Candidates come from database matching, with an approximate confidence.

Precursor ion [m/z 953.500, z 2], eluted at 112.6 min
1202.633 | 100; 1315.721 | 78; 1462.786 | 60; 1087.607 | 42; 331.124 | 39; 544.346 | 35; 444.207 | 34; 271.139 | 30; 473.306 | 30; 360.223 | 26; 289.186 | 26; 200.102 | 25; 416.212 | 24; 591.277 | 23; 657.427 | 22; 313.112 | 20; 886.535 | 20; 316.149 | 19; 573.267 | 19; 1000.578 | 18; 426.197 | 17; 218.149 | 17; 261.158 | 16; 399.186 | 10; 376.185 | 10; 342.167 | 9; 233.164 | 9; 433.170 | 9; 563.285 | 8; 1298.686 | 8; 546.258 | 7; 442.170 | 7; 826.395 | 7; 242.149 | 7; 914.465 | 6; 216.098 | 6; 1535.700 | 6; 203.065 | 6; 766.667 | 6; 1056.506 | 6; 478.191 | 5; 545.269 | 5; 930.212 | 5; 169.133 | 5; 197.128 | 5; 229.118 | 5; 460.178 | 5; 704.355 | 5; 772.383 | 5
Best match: GASDLFIDSNTQLALAAAK (0.99)
PTMs: none
Chemical formula: C83H136N22O29
Share of listed intensity explained: 82%
Bond coverage: 14 of 18
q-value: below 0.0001
Protein match: DUF1995 domain-containing protein (CHLRE_03g184550v5, A0A2K3DY03)
Protein positions: 46-64
Species: Chlamydomonas reinhardtii
Observed mass: 1904.985 Da
Assignments: y12 = 1202.633, y13 = 1315.721, y14 = 1462.786, y11 = 1087.607, b4 = 331.124, y6 = 544.346, b5 = 444.207, y5 = 473.306, y4 = 360.223, y3 = 289.186, a5 = 416.212, b6 = 591.277, y7 = 657.427, b4-H2O = 313.112, y9 = 886.535, int SDL = 316.149, b6-H2O = 573.267, y10 = 1000.578, b5-H2O = 426.197, y2 = 218.149, int LF = 261.158, int DLF = 376.185, int LF-CO = 233.164, a6 = 563.285, y13-NH3 = 1298.686, int QL = 242.149, b3 = 216.098, int SD = 203.065, int DL = 229.118, b7 = 704.355

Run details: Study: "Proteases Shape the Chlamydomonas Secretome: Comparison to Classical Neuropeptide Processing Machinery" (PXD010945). The biological material was derived from Chlamydomonas reinhardtii. Conditions of this sample: material: soluble secretome of mating gametes; extract: SDS-PAGE gel slice, tryptic digest. Proteins were cut into peptides with trypsin. The instrument used was Orbitrap Fusion.